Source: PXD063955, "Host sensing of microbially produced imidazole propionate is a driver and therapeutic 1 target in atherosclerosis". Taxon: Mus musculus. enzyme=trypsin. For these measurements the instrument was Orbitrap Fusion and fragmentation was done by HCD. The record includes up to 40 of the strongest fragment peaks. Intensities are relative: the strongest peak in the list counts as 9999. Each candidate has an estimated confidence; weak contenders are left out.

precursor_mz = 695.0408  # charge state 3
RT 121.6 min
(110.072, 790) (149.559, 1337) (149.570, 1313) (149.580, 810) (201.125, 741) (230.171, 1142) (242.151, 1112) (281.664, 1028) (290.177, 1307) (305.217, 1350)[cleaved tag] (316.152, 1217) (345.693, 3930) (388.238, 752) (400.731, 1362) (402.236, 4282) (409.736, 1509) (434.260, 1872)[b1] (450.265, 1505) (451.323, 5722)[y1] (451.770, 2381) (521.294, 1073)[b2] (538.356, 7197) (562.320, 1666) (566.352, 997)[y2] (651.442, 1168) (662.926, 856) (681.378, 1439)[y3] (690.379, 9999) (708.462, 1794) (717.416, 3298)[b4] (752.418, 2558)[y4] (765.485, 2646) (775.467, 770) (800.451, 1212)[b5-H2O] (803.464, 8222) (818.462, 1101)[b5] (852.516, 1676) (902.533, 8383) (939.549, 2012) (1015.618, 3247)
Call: [TMTpro]-ESPVTVDAEVADDK[TMTpro]
P(correct): 99%
Molecular formula: C77[13C]14H149N17[15N]4O33
Explained intensity: 21%
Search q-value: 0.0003
Stretches of unproven order: P3-V4, V6-V10
Likely co-fragmented peptide: [TMTpro]-EQQIVIQSSGGLSK[TMTpro], 3+, precursor 694.74. Ions: y2 538.356, b2 562.320, y3 651.442, b3 690.379, y4 708.462, y5 765.485, b4 803.464, y6 852.516, b5 902.533, y7 939.549, b6 1015.618